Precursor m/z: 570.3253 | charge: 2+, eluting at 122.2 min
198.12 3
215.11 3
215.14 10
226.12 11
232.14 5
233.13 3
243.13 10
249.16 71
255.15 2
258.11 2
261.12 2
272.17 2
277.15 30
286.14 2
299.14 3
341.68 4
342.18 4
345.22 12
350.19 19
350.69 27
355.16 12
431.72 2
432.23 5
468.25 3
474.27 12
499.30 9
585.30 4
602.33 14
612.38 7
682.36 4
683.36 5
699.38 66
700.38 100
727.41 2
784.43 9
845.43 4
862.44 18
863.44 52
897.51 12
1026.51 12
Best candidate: LELGDIGGIPR
Reliability: fairly confident
Other contenders: none close
PTMs: none | Calculated mass: 1138.6346 Da | Cleavages seen: 6 of 10 | Taxon: Chlorobaculum tepidum | Stretches of unproven order: L1-E2, G7-I9, P10-R11
Ion assignments: y9 at 897.51, a2 at 215.14, b2 at 243.13, y8 at 784.43, y5 at 499.30, y6 at 612.38, y2 at 272.17, y7 at 727.41, y2-NH3 at 255.15

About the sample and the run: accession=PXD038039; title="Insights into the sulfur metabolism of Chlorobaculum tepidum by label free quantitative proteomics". This one is from Chlorobaculum tepidum TLS. Sample conditions: material: whole cell lysate; time: 40 hours post incubation. Protease for the digest: trypsin. Ion dissociation was performed by HCD.